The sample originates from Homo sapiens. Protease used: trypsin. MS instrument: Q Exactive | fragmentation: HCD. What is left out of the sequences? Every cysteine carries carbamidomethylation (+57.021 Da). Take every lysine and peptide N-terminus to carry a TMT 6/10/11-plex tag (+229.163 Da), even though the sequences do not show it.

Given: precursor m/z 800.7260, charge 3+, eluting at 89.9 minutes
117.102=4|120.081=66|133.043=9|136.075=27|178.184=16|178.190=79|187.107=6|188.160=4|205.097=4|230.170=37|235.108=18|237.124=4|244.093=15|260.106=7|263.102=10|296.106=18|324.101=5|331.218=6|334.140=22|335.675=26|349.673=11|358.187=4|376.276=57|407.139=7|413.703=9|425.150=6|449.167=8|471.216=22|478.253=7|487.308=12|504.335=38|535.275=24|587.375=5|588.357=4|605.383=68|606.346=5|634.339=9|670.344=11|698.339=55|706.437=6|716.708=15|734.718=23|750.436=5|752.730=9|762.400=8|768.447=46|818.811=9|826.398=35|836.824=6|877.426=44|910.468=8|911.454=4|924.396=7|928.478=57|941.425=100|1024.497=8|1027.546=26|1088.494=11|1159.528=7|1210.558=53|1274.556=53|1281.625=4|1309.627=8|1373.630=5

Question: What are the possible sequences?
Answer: TM[Oxidation]GYQDFADVVCYTQK [0.99]

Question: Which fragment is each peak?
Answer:
b6+	941.43
y3+	605.38
imm(F)	120.08
y5+	928.48
y1+	376.28
b4+	698.34
b9-CH4SO+	1210.56
b9+	1274.56
y4+	768.45
b6-CH4SO+	877.43
y2+	504.34
tag ion	230.17
b5+	826.40
imm(Y)	136.08
y6+	1027.55
b3+	535.28
DFA internal	334.14
CY-CO internal	296.11
DF-CO internal	235.11
QD internal	244.09
y2-NH3+	487.31
b7+	1088.49
a4+	670.34
DF internal	263.10
b4-CH4SO+	634.34
imm(C(cam))	133.04
b5-CH4SO+	762.40
y5-H2O+	910.47
b7-CH4SO+	1024.50
DFAD internal	449.17
b10-CH4SO+	1309.63
b2+	478.25
b6-NH3+	924.40
VC internal	260.11
b8+	1159.53
CYT-H2O internal	407.14
b1+	331.22
CYT internal	425.15
y4-H2O+	750.44
CY internal	324.10
b10+	1373.63
y3-H2O+	587.38
y5-NH3+	911.45
y3-NH3+	588.36